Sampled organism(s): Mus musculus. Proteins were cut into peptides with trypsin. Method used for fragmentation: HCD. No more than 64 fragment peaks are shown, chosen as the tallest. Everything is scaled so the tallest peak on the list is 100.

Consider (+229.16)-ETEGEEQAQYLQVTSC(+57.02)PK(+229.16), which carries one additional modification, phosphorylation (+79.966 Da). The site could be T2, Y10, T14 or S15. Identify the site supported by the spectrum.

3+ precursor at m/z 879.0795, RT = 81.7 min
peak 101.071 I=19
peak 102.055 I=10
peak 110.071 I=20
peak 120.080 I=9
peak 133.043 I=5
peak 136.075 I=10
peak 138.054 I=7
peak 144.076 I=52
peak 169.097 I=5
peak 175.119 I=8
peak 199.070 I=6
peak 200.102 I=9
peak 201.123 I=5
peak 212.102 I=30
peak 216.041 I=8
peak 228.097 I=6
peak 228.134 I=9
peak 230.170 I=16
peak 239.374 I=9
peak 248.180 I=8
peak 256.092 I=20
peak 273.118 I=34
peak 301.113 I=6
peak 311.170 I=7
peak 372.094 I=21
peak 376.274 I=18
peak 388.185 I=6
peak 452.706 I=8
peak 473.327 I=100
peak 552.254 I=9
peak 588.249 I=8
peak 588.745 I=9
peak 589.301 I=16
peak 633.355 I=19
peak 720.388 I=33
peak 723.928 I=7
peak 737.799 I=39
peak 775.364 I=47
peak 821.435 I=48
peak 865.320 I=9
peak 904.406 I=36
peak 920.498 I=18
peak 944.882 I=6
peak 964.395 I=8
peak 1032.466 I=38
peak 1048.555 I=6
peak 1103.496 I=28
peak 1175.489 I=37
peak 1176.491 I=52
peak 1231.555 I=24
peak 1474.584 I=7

It sits on Y10: (+229.16)-ETEGEEQAQY(+79.97)LQVTSC(+57.02)PK(+229.16). Checked against y5 at 821.435, y6 at 920.498 and b10 at 1474.584: Y10 fits, no fit for T14. Y10 fits y4 at 720.388, y5 at 821.435 and y6 at 920.498; the alternative, S15, fails to. The modification must be on Y10, not on T2, to fit b5 at 775.364, b6 at 904.406 and b7 at 1032.466.

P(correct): 99%
Peak annotations:
- y2, 473.327
- y5, 821.435
- b5, 775.364
- b7, 1032.466
- b6, 904.406
- y4, 720.388
- b8, 1103.496
- b9, 1231.555
- internal QY(+79.97), 372.094
- y3, 633.355
- immonium Q, 101.071
- y6, 920.498
- y1, 376.274
- cleaved tag, 230.170
- b3, 589.301
- immonium E, 102.055
- immonium Y, 136.075
- internal QA, 200.102
- internal QV, 228.134
- immonium Y(ph), 216.041
- b10, 1474.584
- y7, 1048.555
- immonium C(cam), 133.043
- internal VT, 201.123